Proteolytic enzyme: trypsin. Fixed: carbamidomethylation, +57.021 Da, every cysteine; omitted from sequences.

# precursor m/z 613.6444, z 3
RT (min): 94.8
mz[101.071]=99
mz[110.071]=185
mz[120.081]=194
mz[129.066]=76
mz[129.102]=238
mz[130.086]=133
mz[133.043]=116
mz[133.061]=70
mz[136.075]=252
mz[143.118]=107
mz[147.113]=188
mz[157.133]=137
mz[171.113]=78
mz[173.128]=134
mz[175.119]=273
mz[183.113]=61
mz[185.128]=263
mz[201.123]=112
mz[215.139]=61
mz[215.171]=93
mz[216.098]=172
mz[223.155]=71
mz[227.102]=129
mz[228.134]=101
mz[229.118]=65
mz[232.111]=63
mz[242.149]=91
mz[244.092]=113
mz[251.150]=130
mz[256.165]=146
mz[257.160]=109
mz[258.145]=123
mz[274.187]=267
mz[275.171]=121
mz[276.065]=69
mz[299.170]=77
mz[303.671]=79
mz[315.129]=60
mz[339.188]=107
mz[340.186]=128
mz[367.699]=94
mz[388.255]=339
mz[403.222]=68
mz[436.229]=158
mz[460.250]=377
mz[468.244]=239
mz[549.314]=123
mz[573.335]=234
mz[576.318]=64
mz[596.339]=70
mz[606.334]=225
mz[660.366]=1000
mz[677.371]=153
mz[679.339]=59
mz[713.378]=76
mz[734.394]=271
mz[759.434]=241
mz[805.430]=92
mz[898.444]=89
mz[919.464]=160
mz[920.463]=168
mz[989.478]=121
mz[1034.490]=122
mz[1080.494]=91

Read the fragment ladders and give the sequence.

In neutral form, the 3+ precursor at m/z 613.6444 has a mass of 1837.911 Da.

From the C-terminus, the y series, with water plus one proton (19.018) as its origin:
y1 175.119: +156.101 = R
y2 274.187: +99.068 = V
y? 460.250: +186.063 = a mass that would fit W, or A + D, or E + G
y? 573.335: +113.085 = L/I
y? 660.366: +87.031 = S
y? 759.434: +99.068 = V
y? 919.464: +160.030 = C(+57.02)
y? 1034.490: +115.026 = D
Last y ion to whole peptide (MH+): 804.43 = a gap of unknown composition

b series | from N-terminus | start H+ (1.007):
b2 251.150: +250.143 = a mass that would fit H + L/I
b4 436.229: +185.079 = a mass that would fit A + N, or G + Q
b5 549.314: +113.085 = L/I
b6 606.334: +57.020 = G
b7 677.371: +71.037 = A
b8 734.394: +57.023 = G
b9 805.430: +71.036 = A
b10 920.463: +115.033 = D
b11 1080.494: +160.031 = C(+57.02)

Partial sequence: [250.143 Da][185.079 Da]LGAGADCVSL[186.063 Da]VR. Mass does not tell L from I, so L stands for either.

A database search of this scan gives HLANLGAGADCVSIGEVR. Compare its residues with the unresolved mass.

The gap of 250.143 is HL, calculated 250.143.
The gap of 185.079 is AN, calculated 185.080.
The gap of 186.063 is GE, calculated 186.064.
Whole peptide: calculated 1837.910 Da, measured 1837.911.

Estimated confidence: 99%
Assignments:
  101.07 GA-CO internal
  110.07 imm(H)
  129.07 GA internal
  133.04 imm(C(cam))
  143.12 LG-CO internal
  157.13 LA-CO internal
  171.11 LG internal
  173.13 SI-CO internal
  175.12 y1
  183.11 SI-H2O internal
  185.13 LA internal
  201.12 SI internal
  223.16 a2
  228.13 NL internal
  229.12 EV internal
  242.15 LGA internal
  244.09 GAD internal
  251.15 b2
  257.16 y2-NH3
  258.15 SIG internal
  274.19 y2
  276.07 DC internal
  299.17 LAN internal
  303.67 b6++
  315.13 AGAD internal
  339.19 b7++
  367.70 b8++
  436.23 b4
  460.25 y4
  549.31 b5
  573.34 y5
  606.33 b6
  660.37 y6
  677.37 b7
  734.39 b8
  759.43 y7
  805.43 b9
  919.46 y8
  920.46 b10
  1034.49 y9
  1080.49 b11